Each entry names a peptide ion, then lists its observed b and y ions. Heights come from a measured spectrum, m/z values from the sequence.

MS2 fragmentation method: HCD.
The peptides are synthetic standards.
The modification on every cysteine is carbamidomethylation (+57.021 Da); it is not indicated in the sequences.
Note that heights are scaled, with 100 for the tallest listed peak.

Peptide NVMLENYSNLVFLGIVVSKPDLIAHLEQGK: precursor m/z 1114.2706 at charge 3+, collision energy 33
147.113	6.5 "y1"
214.119	100.0 "b2"
231.121	5.4 "y4^2"
332.193	14.1 "y3"
345.159	79.5 "b3"
458.243	14.8 "b4"
461.235	14.7 "y4"
574.320	16.6 "y5"
587.286	9.8 "b5"
610.835	7.9 "y11^2"
701.329	6.3 "b6"
711.378	15.3 "y6"
782.416	17.5 "y7"
817.467	6.8 "y15^2"
902.520	15.9 "y17^2"
959.062	7.0 "y18^2"
1008.584	12.5 "y9"
1032.596	18.3 "y19^2"
1082.130	14.6 "y20^2"
1220.663	46.9 "y11"
1239.210	14.9 "y23^2"
1348.758	12.4 "y12"
1377.763	13.0 "y25^2"
1435.790	23.7 "y13"
1442.284	11.9 "y26^2"
1534.859	17.8 "y14"
1633.927	13.8 "y15"
1804.033	8.2 "y17"

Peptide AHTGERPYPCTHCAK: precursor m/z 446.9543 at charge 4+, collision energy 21
147.113	1.8 "y1"
209.103	32.8 "b2"
258.123	3.1 "y4^2"
308.647	1.2 "y5^2"
310.151	3.9 "b3"
326.662	4.2 "b6^2"
378.181	4.6 "y3"
430.534	0.8 "y10^3"
437.189	8.2 "y7^2"
456.720	5.4 "b8^2"
469.879	2.4 "b12^3"
492.555	12.3 "y12^3"
505.246	1.3 "b9^2"
515.240	6.3 "y4"
523.222	2.7 "b13^3"
526.238	100.0 "y13^3"
546.901	6.8 "b14^3"
567.247	5.1 "y9^2"
571.924	6.0 "y14^3"
585.261	2.5 "b10^2"
616.287	4.4 "y5"
635.785	0.8 "b11^2"
709.819	0.9 "y11^2"
738.330	2.2 "y12^2"
776.318	1.1 "y6"
873.371	2.2 "y7"

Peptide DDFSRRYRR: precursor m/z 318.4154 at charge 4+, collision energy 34
175.119	100.0 "y1"
217.466	4.9 "y4^3"
231.061	5.0 "b2"
247.645	9.1 "y3^2"
298.511	16.1 "y6^3"
325.696	4.7 "y4^2"
347.534	51.6 "y7^3"
385.876	18.2 "y8^3"

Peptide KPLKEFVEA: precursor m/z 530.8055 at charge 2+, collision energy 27
219.098	33.8 "y2"
226.155	10.9 "b2"
318.166	7.0 "y3"
339.239	21.4 "b3"
372.226	2.7 "b6^2"
421.760	27.7 "b7^2"
465.234	1.8 "y4"
466.758	34.1 "y8^2"
467.334	8.7 "b4"
486.282	100.0 "b8^2"
594.277	1.9 "y5"
596.377	8.4 "b5"
722.372	8.9 "y6"
743.445	18.0 "b6"
835.456	15.8 "y7"
842.513	83.5 "b7"
932.509	75.7 "y8"
971.556	6.5 "b8"

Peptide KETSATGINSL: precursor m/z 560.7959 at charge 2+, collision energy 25
132.102	23.9 "y1"
219.134	90.8 "y2"
258.145	4.5 "b2"
333.177	44.3 "y3"
338.169	2.3 "b7^2"
359.193	12.6 "b3"
394.711	9.4 "b8^2"
446.225	5.9 "b4"
451.733	25.1 "b9^2"
495.249	98.6 "b10^2"
503.282	10.3 "y5"
517.262	28.8 "b5"
604.330	14.6 "y6"
618.309	36.9 "b6"
675.331	37.6 "b7"
762.399	3.1 "y8"
788.415	100.0 "b8"
863.447	2.2 "y9"
902.458	74.1 "b9"
989.490	25.4 "b10"

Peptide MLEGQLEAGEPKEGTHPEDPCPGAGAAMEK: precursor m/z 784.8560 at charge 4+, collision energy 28
147.113	15.2 "y1"
245.132	100.0 "b2"
276.155	13.4 "y2"
374.174	20.8 "b3"
407.196	17.5 "y3"
416.205	20.6 "y9^2"
431.196	3.8 "b4"
478.233	14.1 "y4"
496.220	4.7 "y10^2"
544.747	17.2 "y11^2"
549.270	4.7 "y5"
559.254	7.3 "b5"
602.260	4.7 "y12^2"
606.292	25.1 "y6"
672.339	3.3 "b6"
677.329	12.1 "y7"
693.647	8.2 "y20^3"
715.308	49.9 "y14^2"
734.350	18.0 "y8"
735.351	8.2 "b14^2"
769.340	3.0 "b21^3"
779.348	13.5 "y23^3"
783.837	6.1 "y15^2"
785.875	29.2 "b15^2"
801.381	5.8 "b7"
822.362	21.4 "y24^3"
831.403	98.4 "y9"
854.404	3.2 "b16^2"
860.056	27.4 "y25^3"
862.872	9.0 "y17^2"
863.385	7.3 "b25^3"
902.930	17.7 "b17^2"
921.750	47.6 "y27^3"
954.423	4.4 "b28^3"
964.764	69.7 "y28^3"
991.434	30.4 "y10"
991.441	30.4 "y19^2"
1002.459	20.7 "y29^3"
1039.967	60.5 "y20^2"
1088.486	99.9 "y11"
1104.488	4.8 "y21^2"
1132.999	31.5 "y22^2"
1153.507	2.9 "b21^2"
1168.518	35.0 "y23^2"
1203.513	12.8 "y12"
1233.039	22.1 "y24^2"
1289.581	13.5 "y25^2"
1429.609	24.3 "y14"
1446.642	3.2 "y28^2"